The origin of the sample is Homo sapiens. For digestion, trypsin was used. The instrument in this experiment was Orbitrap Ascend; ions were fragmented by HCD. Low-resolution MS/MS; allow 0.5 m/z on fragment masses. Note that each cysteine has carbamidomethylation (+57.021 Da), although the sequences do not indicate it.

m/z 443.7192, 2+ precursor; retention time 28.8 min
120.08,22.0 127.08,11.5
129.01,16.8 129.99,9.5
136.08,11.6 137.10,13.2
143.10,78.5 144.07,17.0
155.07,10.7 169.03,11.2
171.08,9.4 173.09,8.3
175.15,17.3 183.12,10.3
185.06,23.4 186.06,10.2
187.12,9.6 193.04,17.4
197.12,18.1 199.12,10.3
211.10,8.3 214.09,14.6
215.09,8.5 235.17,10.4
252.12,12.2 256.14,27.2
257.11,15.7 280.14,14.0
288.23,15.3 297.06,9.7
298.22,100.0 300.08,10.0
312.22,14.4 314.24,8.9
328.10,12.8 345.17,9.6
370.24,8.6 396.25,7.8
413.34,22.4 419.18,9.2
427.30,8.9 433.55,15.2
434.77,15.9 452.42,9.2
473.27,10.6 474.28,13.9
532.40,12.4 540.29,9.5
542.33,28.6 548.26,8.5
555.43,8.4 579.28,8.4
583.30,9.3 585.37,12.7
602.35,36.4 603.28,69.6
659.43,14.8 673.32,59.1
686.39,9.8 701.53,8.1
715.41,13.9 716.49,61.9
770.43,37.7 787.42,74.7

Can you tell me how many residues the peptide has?
Length: 7 residues.

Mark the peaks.
y1 +R(+10) 185.06; y2 +L 298.22; y3 +D 413.34; y4 +E 542.33; y5 +M 673.32; y6 +N 787.42; b2 +VN 214.09; b3 +M 345.17; b4 +E 474.28; y3-NH3 396.25; b2-NH3 197.12; b3-NH3 328.10; p-H2O++ 434.77

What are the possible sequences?
1. VNMEDLR(+10) (0.99)

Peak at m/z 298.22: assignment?
Peak m/z 298.22 -> y2: the last 2 residues (LR), charge 1+.

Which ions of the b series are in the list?
b2, b3 and b4.

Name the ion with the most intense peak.
Assignment for m/z 298.22: y2, i.e. the last 2 residues (LR), charge 1+.